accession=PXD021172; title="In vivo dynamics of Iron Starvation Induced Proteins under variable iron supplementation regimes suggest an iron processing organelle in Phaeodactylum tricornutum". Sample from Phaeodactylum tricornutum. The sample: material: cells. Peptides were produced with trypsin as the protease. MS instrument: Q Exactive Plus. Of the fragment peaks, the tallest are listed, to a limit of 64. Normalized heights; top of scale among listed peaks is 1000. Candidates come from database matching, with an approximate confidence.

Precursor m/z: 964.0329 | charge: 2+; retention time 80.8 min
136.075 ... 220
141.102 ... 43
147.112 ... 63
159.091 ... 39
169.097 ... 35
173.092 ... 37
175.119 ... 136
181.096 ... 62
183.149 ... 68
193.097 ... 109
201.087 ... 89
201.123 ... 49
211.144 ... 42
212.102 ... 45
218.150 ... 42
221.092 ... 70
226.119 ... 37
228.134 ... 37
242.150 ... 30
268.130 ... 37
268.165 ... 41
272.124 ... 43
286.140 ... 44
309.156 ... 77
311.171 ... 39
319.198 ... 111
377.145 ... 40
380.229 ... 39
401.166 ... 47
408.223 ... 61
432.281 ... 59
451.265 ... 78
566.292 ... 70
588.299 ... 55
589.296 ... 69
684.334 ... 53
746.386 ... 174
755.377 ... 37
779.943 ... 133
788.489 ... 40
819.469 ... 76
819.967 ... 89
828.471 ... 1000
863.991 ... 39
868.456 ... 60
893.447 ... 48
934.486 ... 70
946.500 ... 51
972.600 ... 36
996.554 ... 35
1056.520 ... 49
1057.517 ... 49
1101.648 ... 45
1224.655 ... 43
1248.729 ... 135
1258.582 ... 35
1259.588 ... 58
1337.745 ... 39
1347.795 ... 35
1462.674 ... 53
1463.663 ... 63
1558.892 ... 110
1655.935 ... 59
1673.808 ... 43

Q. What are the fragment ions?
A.
mz,ion
147.112,y1 +K
218.150,y2 +A
319.198,y3 +T
432.281,y4 +L
788.489,y7 +KEV
972.600,y9 +AL
1101.648,y10 +E
1248.729,y11 +F
1347.795,y12 +V
1558.892,y14 +PN
779.943,y14++
1655.935,y15 +P
828.471,y15++
863.991,y16++ +A
201.087,b2 +EA
272.124,b3 +A
201.123,y2-NH3
819.469,y15-H2O++
819.967,y15-NH3++
173.092,a2
141.102,AP-CO internal
169.097,AP internal
212.102,PN internal
309.156,PPN internal
311.171,PNV internal
408.223,PPNV internal
684.334,PPNVFE internal

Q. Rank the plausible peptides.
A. EAAPPNVFEALKEVLTAK
Probability correct: 0.99
Other contenders: n/a